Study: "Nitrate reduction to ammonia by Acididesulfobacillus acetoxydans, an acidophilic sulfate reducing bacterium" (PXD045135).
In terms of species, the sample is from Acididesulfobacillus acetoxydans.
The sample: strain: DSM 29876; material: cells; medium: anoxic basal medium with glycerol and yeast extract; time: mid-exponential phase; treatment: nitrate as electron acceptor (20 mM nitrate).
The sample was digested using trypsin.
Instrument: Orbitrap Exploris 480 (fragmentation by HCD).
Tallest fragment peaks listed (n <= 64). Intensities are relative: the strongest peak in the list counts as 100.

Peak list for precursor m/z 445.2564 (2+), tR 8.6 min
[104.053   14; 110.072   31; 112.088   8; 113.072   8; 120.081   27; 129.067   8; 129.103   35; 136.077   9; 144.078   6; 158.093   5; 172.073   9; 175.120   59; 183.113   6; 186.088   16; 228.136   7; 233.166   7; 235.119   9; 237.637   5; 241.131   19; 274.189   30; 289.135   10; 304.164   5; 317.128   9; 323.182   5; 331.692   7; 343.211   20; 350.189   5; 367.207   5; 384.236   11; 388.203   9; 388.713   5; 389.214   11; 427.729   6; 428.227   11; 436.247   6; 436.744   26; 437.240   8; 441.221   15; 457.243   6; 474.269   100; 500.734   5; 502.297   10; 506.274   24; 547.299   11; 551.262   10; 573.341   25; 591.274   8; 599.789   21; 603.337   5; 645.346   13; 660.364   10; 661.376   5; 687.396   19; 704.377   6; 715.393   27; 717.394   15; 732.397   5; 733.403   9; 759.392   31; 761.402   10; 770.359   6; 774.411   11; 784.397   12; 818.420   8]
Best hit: LNRYPAR - 98%
Theoretical neutral mass: 888.4930 Da; Bonds covered: 5 of 6; Precursor neutral mass: 888.498 Da; Cleavage: one end was not made by the enzyme
Matched peaks: 112.088 = R-NH3 immonium | 136.077 = Y immonium | 158.093 = y1-NH3 | 175.120 = y1 | 228.136 = b2 | 323.182 = y5-NH3^2 | 331.692 = y5^2 | 343.211 = y3 | 367.207 = b3-NH3 | 384.236 = b3 | 388.713 = y6^2 | 436.247 = precursor-H2O^2 | 436.744 = precursor-NH3^2 | 506.274 = y4 | 547.299 = b4 | 645.346 = y5-NH3 | 687.396 = a6 | 715.393 = b6 | 759.392 = y6-NH3